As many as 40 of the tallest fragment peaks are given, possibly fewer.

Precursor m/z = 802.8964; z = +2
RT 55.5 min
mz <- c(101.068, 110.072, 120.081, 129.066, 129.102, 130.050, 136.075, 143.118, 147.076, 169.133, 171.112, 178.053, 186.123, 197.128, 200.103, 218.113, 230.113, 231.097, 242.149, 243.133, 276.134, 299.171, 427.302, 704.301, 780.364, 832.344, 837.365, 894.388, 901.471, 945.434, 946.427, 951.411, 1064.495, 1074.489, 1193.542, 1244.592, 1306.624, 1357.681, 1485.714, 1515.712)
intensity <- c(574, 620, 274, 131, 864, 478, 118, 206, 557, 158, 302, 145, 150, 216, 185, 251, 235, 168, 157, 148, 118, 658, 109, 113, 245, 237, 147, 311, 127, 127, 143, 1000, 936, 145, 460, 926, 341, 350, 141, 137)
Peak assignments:
| m/z | ion |
|---|---|
| 1064.50 | y12+ |
| 299.17 | b4+ |
| 147.08 | y2+ |
| 1193.54 | y13+ |
| 1306.62 | y14+ |
| 171.11 | b2+ |
| 143.12 | a2+ |
| 242.15 | b3+ |
| 129.07 | y2-H2O+ |
Candidate: LGAGIERMGLAM(+15.99)GGAGGA
Reliability: 65%
Other possibilities: LGAGIERM(+15.99)GLAMGGAGGA [25%]
Source protein: Heterogeneous nuclear ribonucleoprotein M (Hnrnpm, Q9D0E1) | Position in protein: 599-616 | Taxon: Mus musculus

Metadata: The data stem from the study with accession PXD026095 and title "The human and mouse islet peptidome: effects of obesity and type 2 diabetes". Species in the dataset: Homo sapiens and Mus musculus. Prep note: protease digestion skipped. Source instrument: Q Exactive.